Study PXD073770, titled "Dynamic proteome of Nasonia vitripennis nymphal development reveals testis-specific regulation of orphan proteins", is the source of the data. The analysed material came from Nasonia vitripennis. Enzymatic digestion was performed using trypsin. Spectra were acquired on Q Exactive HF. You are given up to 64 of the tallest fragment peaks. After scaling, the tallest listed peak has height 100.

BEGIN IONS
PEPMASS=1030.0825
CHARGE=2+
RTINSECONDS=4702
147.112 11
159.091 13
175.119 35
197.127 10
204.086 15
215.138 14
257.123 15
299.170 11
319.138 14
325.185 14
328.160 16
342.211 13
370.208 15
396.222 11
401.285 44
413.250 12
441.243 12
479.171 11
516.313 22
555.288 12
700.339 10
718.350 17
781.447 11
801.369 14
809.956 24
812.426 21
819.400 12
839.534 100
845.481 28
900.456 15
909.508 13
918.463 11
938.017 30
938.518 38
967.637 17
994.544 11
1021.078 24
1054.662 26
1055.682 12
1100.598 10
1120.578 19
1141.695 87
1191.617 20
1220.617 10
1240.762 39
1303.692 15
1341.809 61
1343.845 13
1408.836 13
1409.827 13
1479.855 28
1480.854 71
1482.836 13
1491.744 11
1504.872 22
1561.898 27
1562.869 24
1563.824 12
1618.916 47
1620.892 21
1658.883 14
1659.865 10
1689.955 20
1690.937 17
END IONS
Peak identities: 175.12 = y1 | 257.12 = internal GGAA | 299.17 = b4 | 342.21 = a5 | 370.21 = b5 | 401.29 = y3 | 413.25 = a6 | 441.24 = b6 | 516.31 = y4 | 555.29 = b8 | 700.34 = b9-H2O | 718.35 = b9 | 781.45 = y14++ | 809.96 = y15++ | 819.40 = b10 | 839.53 = y7 | 845.48 = y16++ | 900.46 = b11-H2O | 909.51 = y18++ | 918.46 = b11 | 938.02 = y19++ | 938.52 = y19++ isotope | 967.64 = y8 | 1021.08 = precursor-H2O++ | 1054.66 = y9 | 1141.70 = y10 | 1220.62 = b14 | 1240.76 = y11 | 1341.81 = y12 | 1504.87 = y13 | 1561.90 = y14 | 1618.92 = y15 | 1658.88 = b18 | 1689.96 = y16
Possible identities:
1. ALGGAAGGYTVSSKPLIDLLR: high
PTMs: none
Monoisotopic mass: 2058.1473 Da
Precursor error: +1.5 ppm
Bonds covered: 16 of 20
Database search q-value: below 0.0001
Protein: 2-amino-3-ketobutyrate coenzyme A ligase, mitochondrial (100121329, A0A7M7G9W3)
Species: Nasonia vitripennis
Measured neutral mass: 2058.150 Da
Residues the ladder does not order: A1-L2, P15-I17